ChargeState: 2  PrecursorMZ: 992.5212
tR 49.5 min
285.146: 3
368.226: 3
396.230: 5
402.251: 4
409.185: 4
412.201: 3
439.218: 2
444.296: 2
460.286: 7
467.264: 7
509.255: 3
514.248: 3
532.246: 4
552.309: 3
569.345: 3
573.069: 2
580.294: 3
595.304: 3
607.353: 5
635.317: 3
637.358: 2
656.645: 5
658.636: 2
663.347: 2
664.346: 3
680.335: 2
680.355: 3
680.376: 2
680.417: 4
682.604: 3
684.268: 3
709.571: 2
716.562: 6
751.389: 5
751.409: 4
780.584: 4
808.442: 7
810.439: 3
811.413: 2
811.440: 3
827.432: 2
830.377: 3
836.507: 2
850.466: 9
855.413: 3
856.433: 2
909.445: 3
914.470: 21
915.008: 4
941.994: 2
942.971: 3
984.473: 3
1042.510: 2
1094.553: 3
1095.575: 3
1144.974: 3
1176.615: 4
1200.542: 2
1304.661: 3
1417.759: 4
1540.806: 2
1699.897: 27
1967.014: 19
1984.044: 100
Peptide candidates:
- GVQPGQIAGGGTAPWFTIAR [0.90]
Mods: none | Molecular formula: C90H138N26O25 | Calculated monoisotopic mass: 1983.0326 Da | Error: -2.4 ppm | Explained intensity: 56% | Backbone bonds with an ion: 9 of 19 | Taxon: Caulobacter vibrioides | Observed mass: 1983.028 Da | Order not shown by the fragments: G1-V2, P4-Q6, G10-A13, P14-W15, T17-R20
Fragment annotation: 460.286 is y4; 467.264 is PGQIA internal; 580.294 is y11-NH3++; 607.353 is y5; 663.347 is b7-NH3; 680.376 is b7; 751.409 is b8; 808.442 is b9; 850.466 is y17++; 914.470 is y18++; 1094.553 is b13; 1176.615 is y11; 1304.661 is y13; 1417.759 is y14; 1699.897 is y17; 1984.044 is precursor

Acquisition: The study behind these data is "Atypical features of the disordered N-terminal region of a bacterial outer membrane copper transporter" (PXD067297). Origin (species): Caulobacter vibrioides NA1000. Sample details: strain: NA1000; medium: PYE. The digest was prepared with trypsin. The experiment used timsTOF Pro as its mass spectrometer.